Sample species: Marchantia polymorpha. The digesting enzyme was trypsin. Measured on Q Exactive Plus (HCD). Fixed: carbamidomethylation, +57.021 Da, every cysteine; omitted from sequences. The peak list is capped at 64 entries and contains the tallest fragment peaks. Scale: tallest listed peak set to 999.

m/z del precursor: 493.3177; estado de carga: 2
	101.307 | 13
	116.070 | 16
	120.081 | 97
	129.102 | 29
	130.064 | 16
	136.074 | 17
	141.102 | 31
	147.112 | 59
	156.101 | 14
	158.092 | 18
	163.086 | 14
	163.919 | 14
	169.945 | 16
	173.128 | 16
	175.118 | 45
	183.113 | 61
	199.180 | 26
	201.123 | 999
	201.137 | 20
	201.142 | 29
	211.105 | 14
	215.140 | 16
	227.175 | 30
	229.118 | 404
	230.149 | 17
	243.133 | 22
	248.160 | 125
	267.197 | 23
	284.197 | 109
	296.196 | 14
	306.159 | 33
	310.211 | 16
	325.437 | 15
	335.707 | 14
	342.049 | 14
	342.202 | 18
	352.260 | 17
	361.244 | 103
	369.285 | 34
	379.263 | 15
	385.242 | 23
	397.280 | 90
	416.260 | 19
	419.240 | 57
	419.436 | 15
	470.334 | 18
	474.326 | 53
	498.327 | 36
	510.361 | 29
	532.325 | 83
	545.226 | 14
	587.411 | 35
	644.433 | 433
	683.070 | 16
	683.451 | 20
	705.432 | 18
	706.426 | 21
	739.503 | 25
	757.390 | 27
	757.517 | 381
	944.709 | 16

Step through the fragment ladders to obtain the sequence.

The uncharged mass of the precursor at m/z 493.3177 (2+) is 984.621 Da.

y ions read from the C-terminal end; the starting point is water plus a proton (19.018):
y1 147.112: +128.094 = K
y2 248.160: +101.048 = T
y3 361.244: +113.084 = L/I
y4 474.326: +113.082 = L/I
y5 587.411: +113.085 = L/I
y6 644.433: +57.022 = G
y7 757.517: +113.084 = L/I
What is left from the last y ion to MH+: 228.11 = a gap that may be D + L/I, or E + V, or M + P (this step gives no order)

b series, reading in from the N-terminus, initial value a proton (1.007):
b2 229.118: +228.111 = a gap that may be D + L/I, or E + V, or M + P (this step gives no order)
b3 342.202: +113.084 = L/I

Combined: [228.111]LGLLLTK. These steps give only the mass of each gap. Read L as L or I.

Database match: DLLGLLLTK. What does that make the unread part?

228.111 = DL (calculated 228.111)
Total: 984.622 Da calculated, 984.621 Da from the precursor.

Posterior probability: 0.99
Ion assignments: 129.102 is y1-H2O | 147.112 is y1 | 199.180 is int(LL-CO) | 201.123 is a2 | 211.105 is b2-H2O | 215.140 is int(LT) | 227.175 is int(LL) | 229.118 is b2 | 230.149 is y2-H2O | 248.160 is y2 | 284.197 is int(LLG) | 342.202 is b3 | 361.244 is y3 | 379.263 is y7^2 | 397.280 is int(LLGL) | 474.326 is y4 | 587.411 is y5 | 644.433 is y6 | 739.503 is y7-H2O | 757.517 is y7